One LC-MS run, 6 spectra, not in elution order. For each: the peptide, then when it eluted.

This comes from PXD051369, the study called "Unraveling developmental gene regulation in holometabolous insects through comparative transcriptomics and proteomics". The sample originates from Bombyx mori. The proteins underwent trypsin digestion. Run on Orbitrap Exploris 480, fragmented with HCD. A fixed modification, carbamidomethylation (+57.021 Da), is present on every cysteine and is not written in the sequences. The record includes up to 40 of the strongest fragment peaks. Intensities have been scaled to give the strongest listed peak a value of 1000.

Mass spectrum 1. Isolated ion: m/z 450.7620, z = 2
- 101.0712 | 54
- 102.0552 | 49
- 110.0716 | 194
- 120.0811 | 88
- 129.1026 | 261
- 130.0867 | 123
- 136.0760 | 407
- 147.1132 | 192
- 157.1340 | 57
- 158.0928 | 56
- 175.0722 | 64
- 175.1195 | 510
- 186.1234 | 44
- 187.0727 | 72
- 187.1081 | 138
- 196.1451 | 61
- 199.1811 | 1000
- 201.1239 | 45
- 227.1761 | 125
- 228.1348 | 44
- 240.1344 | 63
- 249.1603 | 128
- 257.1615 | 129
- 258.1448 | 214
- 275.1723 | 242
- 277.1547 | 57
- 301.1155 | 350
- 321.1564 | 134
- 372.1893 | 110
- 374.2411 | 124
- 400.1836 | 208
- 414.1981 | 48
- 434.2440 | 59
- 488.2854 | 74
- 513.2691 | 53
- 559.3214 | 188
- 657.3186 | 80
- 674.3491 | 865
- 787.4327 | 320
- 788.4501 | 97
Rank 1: IIDANVQK 0.98
Peaks accounted for: a2 at 199.1811, y6 at 674.3491, DAN internal at 301.1155, y7 at 787.4327, y1-H2O at 129.1026, y2 at 275.1723, y2-NH3 at 258.1448, DANV internal at 400.1836, y1 at 147.1132, y5 at 559.3214, y2-H2O at 257.1615, b2 at 227.1761, y3 at 374.2411, y1-NH3 at 130.0867, y6-NH3 at 657.3186, y4 at 488.2854, DA internal at 187.0727, imm Q at 101.0712, IDAN internal at 414.1981, VQ internal at 228.1348
Retention time: 35.7 min

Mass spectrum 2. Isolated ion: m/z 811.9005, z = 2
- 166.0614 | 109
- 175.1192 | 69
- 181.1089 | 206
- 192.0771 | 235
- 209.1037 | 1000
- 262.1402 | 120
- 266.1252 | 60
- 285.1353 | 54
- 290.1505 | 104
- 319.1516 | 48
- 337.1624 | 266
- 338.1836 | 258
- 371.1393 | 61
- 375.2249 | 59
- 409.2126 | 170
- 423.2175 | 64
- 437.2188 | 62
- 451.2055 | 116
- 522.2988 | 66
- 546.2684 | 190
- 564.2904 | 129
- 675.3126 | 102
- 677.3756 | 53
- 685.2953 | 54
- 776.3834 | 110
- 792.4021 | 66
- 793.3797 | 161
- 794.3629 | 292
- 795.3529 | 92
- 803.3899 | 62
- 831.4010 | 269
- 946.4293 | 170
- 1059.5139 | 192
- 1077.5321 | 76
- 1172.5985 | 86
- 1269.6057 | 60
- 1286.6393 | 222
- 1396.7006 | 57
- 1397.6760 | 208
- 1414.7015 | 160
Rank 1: AHQNLLDGVEHFDK 0.99
Peaks accounted for: b2 at 209.1037, y7 at 831.4010, b3 at 337.1624, y11 at 1286.6393, y12-NH3 at 1397.6760, a2 at 181.1089, y9 at 1059.5139, y4 at 546.2684, y3 at 409.2126, y8 at 946.4293, y12 at 1414.7015, b5 at 564.2904, y2 at 262.1402, b4 at 451.2055, y13 2+ at 776.3834, y5 at 675.3126, y10 at 1172.5985, b10 at 1077.5321, b7 at 792.4021, precursor-NH3 2+ at 803.3899, HQ internal at 266.1252, y11-NH3 at 1269.6057, y12-H2O at 1396.7006, HF internal at 285.1353, b6 at 677.3756, b3-H2O at 319.1516
Retention time: 63.8 min

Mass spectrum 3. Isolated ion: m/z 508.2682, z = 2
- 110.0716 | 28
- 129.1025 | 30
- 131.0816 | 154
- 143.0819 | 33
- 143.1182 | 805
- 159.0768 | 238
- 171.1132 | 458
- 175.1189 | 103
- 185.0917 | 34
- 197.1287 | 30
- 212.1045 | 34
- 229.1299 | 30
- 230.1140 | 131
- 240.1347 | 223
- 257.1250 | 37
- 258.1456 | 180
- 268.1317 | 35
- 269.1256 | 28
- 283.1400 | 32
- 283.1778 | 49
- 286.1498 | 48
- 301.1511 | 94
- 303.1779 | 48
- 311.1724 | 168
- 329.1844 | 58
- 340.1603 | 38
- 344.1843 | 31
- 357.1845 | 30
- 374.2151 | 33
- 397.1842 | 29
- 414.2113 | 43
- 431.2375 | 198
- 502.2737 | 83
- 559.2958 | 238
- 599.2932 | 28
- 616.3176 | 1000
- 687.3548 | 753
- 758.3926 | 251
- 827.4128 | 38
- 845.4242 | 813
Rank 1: AVSAAGGAGAGAR 0.99
Peaks accounted for: y8 at 616.3176, y11 at 845.4242, a2 at 143.1182, y9 at 687.3548, b2 at 171.1132, y10 at 758.3926, y7 at 559.2958, SA internal at 159.0768, b3-H2O at 240.1347, y5 at 431.2375, b3 at 258.1456, b4-H2O at 311.1724, SA-CO internal at 131.0816, SAA internal at 230.1140, y1 at 175.1189, y6 at 502.2737, b4 at 329.1844, y3-NH3 at 286.1498, y3 at 303.1779, y5-NH3 at 414.2113, y11-H2O at 827.4128, AAGG internal at 257.1250, SAA-H2O internal at 212.1045, AA internal at 143.0819, y4 at 374.2151, y9 2+ at 344.1843, y2-NH3 at 229.1299, y4-NH3 at 357.1845, y8-NH3 at 599.2932
Retention time: 21.7 min

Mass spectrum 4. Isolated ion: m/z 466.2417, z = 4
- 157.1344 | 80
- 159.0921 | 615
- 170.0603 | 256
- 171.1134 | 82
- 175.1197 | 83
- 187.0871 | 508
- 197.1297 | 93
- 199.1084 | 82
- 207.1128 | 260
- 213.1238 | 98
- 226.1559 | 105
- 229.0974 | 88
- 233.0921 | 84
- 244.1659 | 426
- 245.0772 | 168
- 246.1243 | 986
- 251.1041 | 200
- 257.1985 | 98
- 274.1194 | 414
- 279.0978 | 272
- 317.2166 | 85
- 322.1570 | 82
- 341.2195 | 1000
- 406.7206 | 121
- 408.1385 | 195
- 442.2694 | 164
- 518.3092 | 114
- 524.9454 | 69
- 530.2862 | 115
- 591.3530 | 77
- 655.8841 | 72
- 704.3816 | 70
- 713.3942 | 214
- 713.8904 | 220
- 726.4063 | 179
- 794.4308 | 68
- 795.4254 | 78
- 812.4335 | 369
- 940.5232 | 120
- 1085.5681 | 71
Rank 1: SWYDELKKPSWTPPK 0.99
Peaks accounted for: y3 at 341.2195, a2 at 246.1243, imm W at 159.0921, y2 at 244.1659, b2 at 274.1194, y7 at 812.4335, YD internal at 279.0978, y12 2+ iso1 at 713.8904, y12 2+ at 713.3942, YD-CO internal at 251.1041, YDE internal at 408.1385, DE internal at 245.0772, y4 at 442.2694, y7 2+ at 406.7206, y8 at 940.5232, y13 3+ at 530.2862, y2-H2O at 226.1559, y4-NH3 2+ at 213.1238, KK internal at 257.1985, TP internal at 199.1084, y3 2+ at 171.1134, y10 2+ at 591.3530, y11 2+ at 655.8841, y12-H2O 2+ at 704.3816
Retention time: 81.5 min

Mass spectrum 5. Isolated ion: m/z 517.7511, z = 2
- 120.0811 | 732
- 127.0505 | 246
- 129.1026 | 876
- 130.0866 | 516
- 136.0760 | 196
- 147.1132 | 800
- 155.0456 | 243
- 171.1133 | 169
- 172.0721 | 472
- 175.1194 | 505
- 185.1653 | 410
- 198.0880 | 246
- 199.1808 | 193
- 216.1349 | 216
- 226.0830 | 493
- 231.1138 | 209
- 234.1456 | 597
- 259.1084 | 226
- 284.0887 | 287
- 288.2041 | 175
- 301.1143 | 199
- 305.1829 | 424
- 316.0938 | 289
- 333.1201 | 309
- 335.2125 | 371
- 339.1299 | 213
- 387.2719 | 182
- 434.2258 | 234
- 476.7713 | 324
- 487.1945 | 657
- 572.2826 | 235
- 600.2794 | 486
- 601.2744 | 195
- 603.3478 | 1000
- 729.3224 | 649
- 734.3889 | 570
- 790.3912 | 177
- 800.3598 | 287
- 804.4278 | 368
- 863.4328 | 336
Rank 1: GNEMSEVLR 0.99
Peaks accounted for: y5 at 603.3478, y6 at 734.3889, y1 at 175.1194, b2 at 172.0721, y7 at 863.4328, b3-NH3 at 284.0887, b2-NH3 at 155.0456, b3 at 301.1143, y3 at 387.2719, y2 at 288.2041
Retention time: 53.2 min

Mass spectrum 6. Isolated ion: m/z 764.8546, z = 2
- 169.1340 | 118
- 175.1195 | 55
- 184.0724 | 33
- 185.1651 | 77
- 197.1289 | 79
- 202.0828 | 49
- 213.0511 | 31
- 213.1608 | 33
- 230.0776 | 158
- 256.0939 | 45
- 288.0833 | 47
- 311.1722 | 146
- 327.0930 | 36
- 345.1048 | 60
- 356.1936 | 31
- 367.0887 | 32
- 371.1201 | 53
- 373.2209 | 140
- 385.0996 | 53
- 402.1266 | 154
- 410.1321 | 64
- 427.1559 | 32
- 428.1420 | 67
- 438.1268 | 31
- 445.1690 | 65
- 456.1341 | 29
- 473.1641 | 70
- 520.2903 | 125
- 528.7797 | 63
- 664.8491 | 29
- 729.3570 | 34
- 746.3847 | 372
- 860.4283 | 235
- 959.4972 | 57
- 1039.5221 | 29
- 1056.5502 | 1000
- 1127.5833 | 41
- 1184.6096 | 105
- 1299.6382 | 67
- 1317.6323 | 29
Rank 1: NDDGAPVNPEFPTR 0.99
Peaks accounted for: y9 at 1056.5502, y6 at 746.3847, y7 at 860.4283, b2 at 230.0776, b4 at 402.1266, PVN internal at 311.1722, y3 at 373.2209, y4 at 520.2903, PV-CO internal at 169.1340, y11 at 1184.6096, PV internal at 197.1289, b5 at 473.1641, y12 at 1299.6382, a5 at 445.1690, y9 2+ at 528.7797, b3 at 345.1048, y8 at 959.4972, y1 at 175.1195, b4-NH3 at 385.0996, a2 at 202.0828, DDG internal at 288.0833, y10 at 1127.5833, b3-H2O at 327.0930, y6-NH3 at 729.3570, b2-NH3 at 213.0511, y3-NH3 at 356.1936, b5-NH3 at 456.1341, y9-NH3 at 1039.5221
Retention time: 62.8 min